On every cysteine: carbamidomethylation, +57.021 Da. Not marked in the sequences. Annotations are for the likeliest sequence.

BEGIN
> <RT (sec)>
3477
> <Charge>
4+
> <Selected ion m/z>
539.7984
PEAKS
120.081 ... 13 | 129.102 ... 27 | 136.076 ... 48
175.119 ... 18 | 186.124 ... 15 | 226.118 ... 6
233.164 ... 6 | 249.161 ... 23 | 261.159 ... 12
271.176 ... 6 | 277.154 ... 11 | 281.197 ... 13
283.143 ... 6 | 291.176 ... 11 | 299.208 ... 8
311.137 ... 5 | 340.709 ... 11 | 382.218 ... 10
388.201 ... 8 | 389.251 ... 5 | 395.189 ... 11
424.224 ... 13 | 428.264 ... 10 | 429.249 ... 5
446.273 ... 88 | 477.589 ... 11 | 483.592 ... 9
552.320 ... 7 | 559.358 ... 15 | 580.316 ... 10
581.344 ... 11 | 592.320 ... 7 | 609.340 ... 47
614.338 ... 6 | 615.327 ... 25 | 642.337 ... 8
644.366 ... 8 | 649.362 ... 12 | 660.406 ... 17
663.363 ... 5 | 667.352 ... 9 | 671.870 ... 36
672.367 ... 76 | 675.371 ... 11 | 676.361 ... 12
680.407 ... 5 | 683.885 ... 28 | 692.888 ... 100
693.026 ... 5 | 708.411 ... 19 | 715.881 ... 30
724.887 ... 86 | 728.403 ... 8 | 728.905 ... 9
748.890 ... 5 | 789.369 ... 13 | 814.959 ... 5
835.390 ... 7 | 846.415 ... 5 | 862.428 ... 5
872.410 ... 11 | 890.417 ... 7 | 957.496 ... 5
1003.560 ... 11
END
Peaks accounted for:
ion	m/z
y1	175.119
y3	389.251
y5	559.358
y6	660.406
y11++	676.361
y12++	724.887
y12+++	483.592
b2	186.124
b3	299.208
b4	446.273
b5	609.340
b6	708.411
b11++	675.371
b12++	748.890
y2-NH3	271.176
y9-CH4SO	1003.560
y11-CH4SO++	644.366
y11-H2O++	667.352
y12-CH4SO++	692.888
y12-H2O++	715.881
b3-H2O	281.197
b4-H2O	428.264
b4-NH3	429.249
a5	581.344
internal PQ	226.118
internal LF-CO	233.164
internal LF	261.159
internal FY-CO	283.143
internal FY	311.137
internal PQR	382.218
internal LFY	424.224
internal KLFY	552.320
internal PQRPY	642.337
internal PQRPYM[Oxidation]	789.369
F immonium	120.081
Y immonium	136.076
Suggested sequence: GKLFYVPQRPYM[Oxidation]TLGTLR
Probability: 0.99
Error: +1.5 ppm; Intensity explained: 64%; Cleavages seen: 11 of 17; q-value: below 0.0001; Protein match: ATP-binding cassette sub-family D member 3 (Abcd3, P55096); Taxon: Mus musculus; Observed mass: 2155.164 Da

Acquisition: Biological source: Mus musculus. The sample: strain: CD-1 IGS. Protein cleavage by trypsin. Spectra from Orbitrap Fusion.